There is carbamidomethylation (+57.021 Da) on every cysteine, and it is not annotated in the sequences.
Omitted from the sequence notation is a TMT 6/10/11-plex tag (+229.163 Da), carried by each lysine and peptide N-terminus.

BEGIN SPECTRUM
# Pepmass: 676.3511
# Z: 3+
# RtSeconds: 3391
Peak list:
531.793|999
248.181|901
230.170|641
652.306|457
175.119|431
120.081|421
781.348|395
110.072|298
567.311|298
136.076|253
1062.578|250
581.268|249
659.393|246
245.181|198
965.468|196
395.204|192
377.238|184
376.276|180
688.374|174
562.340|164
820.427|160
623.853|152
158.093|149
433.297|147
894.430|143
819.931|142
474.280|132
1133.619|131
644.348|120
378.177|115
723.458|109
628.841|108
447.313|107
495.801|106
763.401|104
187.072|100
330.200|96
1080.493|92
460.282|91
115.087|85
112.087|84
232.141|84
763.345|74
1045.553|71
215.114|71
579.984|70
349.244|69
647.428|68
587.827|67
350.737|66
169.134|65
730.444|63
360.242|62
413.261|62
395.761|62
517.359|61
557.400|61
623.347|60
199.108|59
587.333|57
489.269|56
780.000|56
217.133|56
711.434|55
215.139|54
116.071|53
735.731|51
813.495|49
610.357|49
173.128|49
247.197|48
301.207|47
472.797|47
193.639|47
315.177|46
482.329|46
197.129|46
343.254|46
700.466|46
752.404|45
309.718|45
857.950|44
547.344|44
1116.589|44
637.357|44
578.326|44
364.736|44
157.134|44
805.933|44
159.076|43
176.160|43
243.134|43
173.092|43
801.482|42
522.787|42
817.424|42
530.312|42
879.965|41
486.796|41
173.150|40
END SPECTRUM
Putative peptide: RLFTAEDALEAGEYGR
Confidence: near certain
Calculated monoisotopic mass: 2026.0323 Da
Error: -0.4 ppm
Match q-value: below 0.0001
Observed mass: 2026.031 Da
Stretches of unproven order: L2-E6
Peak annotations: 531.793 b7^2+ | 230.170 tag ion | 652.306 y6 | 175.119 y1 | 120.081 immonium F | 781.348 y7 | 567.311 b8^2+ | 136.076 immonium Y | 1062.578 b7 | 581.268 y5 | 965.468 y9 | 395.204 y3 | 688.374 b10^2+ | 623.853 b9^2+ | 158.093 y1-NH3 | 894.430 y8 | 474.280 b6^2+ | 1133.619 b8 | 378.177 y3-NH3 | 187.072 internal-DA | 1080.493 y10 | 112.087 immonium R-NH3 | 232.141 y2 | 763.345 y7-H2O | 1045.553 b7-NH3 | 215.114 y2-NH3 | 730.444 b4-NH3 | 215.139 internal-LE-CO | 193.639 b1^2+ | 482.329 b2-NH3 | 752.404 b12^2+ | 1116.589 b8-NH3 | 159.076 internal-DA-CO | 243.134 internal-LE | 173.092 internal-TA | 801.482 b5-NH3 | 522.787 b7-H2O^2+

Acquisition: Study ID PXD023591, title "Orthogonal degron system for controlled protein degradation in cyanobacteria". The sample was prepared from Synechococcus elongatus PCC 7942 = FACHB-805. The sample: strain: PCC 7942; method: TMT labelling, nanoLC-MS/MS Q Exactive HF-X, HCD DDA; mixed conditions: uninduced, 2 h induced, 4 h induced degron system (3 replicates each). Protease for the digest: trypsin.